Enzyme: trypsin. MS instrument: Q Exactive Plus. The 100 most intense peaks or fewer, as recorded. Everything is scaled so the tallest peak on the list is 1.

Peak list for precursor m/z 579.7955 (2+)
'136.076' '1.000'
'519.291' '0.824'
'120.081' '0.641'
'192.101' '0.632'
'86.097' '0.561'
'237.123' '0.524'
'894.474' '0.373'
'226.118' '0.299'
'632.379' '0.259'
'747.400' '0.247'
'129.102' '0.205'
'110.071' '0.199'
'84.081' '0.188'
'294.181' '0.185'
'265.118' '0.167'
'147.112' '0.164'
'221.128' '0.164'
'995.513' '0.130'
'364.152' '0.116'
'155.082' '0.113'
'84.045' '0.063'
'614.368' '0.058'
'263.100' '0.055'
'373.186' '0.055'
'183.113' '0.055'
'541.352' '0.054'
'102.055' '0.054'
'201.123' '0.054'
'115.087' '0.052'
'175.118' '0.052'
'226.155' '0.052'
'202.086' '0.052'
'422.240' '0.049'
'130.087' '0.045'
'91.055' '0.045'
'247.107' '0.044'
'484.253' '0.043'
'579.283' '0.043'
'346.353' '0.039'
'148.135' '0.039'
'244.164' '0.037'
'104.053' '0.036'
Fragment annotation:
- 147.112: y1 +K
- 294.181: y2 +F
- 422.240: y3 +Q
- 519.291: y4 +P
- 632.379: y5 +L
- 747.400: y6 +D
- 894.474: y7 +F
- 995.513: y8 +T
- 265.118: b2 +YT
- 129.102: y1-H2O
- 130.087: y1-NH3
- 247.107: b2-H2O
- 237.123: a2
- 226.118: int PQ
- 263.100: int FD
- 364.152: int TFD
- 373.186: int PQF
- 84.045: imm Q-NH3
- 84.081: imm K-NH3
- 86.097: imm L/I
- 120.081: imm F
- 136.076: imm Y
Sequences that fit: {"YTFDLPQFK": 0.99}
Chemical formula: C57H79N11O15 | Theoretical neutral mass: 1157.5757 Da | Bonds covered: 8 of 8 | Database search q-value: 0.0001 | Order not fixed by the main ion series: none